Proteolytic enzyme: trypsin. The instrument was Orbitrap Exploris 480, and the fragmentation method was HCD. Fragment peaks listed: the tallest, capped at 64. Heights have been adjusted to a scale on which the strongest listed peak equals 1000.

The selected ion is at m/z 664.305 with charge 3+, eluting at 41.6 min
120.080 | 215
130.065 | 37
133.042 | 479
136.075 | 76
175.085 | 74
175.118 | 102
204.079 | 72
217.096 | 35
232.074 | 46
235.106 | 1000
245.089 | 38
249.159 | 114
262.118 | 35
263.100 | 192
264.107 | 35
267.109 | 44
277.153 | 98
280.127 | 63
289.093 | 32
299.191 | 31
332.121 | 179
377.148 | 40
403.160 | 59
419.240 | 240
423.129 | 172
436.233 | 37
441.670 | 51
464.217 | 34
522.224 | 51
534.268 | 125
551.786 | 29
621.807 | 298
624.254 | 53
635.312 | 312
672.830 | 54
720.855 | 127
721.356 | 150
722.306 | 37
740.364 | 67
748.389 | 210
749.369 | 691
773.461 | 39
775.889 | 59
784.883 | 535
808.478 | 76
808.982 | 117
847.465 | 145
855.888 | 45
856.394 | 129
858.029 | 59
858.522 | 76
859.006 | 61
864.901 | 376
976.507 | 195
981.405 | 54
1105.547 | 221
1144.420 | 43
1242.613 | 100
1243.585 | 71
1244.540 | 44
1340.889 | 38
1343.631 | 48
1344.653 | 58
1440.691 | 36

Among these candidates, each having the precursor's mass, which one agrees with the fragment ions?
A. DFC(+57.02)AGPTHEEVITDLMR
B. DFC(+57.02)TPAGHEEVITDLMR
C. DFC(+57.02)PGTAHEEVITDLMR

A, sequence DFC(+57.02)AGPTHEEVITDLMR. Per candidate, the matched b and y ions number 18 for A, 15 for B and 15 for C.

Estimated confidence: 99%
Marked peaks: 120.080 imm. F; 133.042 imm. C(cam); 175.118 y1; 204.079 internal C(+57.02)A-CO; 232.074 internal C(+57.02)A; 235.106 a2; 245.089 b2-H2O; 263.100 b2; 267.109 internal HE; 289.093 internal C(+57.02)AG; 419.240 y3; 423.129 b3; 534.268 y4; 621.807 y10 2+; 635.312 y5; 720.855 y12 2+; 721.356 y12 2+ M+1; 740.364 y13-H2O 2+; 748.389 y6; 749.369 y13 2+; 775.889 y14-H2O 2+; 784.883 y14 2+; 847.465 y7; 855.888 y15-H2O 2+; 856.394 y15-NH3 2+; 864.901 y15 2+; 976.507 y8; 1105.547 y9; 1144.420 b10; 1242.613 y10; 1440.691 y12